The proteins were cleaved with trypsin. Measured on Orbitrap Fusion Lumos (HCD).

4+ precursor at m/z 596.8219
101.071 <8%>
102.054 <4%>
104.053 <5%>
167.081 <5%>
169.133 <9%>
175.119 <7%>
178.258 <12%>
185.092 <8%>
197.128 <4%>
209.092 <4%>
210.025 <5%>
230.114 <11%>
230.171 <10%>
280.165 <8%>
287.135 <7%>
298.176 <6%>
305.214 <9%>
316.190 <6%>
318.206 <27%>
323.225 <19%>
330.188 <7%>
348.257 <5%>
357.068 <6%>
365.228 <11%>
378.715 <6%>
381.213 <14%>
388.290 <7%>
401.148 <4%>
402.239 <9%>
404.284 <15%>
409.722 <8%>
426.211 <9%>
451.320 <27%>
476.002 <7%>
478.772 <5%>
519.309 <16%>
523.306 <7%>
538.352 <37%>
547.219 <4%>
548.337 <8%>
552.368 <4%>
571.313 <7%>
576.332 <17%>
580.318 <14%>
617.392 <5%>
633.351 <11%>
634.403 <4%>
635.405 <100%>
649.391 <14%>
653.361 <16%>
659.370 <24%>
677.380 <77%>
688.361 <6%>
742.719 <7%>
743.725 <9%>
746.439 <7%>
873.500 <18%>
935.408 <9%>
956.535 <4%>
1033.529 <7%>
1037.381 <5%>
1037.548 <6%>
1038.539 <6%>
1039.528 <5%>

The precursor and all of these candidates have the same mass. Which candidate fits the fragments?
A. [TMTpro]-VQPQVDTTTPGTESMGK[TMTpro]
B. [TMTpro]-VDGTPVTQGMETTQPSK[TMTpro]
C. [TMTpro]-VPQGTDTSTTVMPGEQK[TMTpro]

B - [TMTpro]-VDGTPVTQGMETTQPSK[TMTpro].

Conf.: secure, 99%
Annotated peaks: y1 (451.320); y2 (538.352); y3 (635.405); y3(2+) (318.206); b1 (404.284); b2 (519.309); b3 (576.332); b4 (677.380); b6 (873.500); y3-H2O (617.392); y4-NH3 (746.439); b4-H2O (659.370); b7-H2O (956.535); a3 (548.337); int PS-H2O (167.081); int PV-CO (169.133); int PS (185.092); int PV (197.128); int TQ (230.114); int TPV-H2O (280.165); int TQG (287.135); int TPV (298.176); immonium Q (101.071); immonium E (102.054); immonium M (104.053); intact tag (305.214)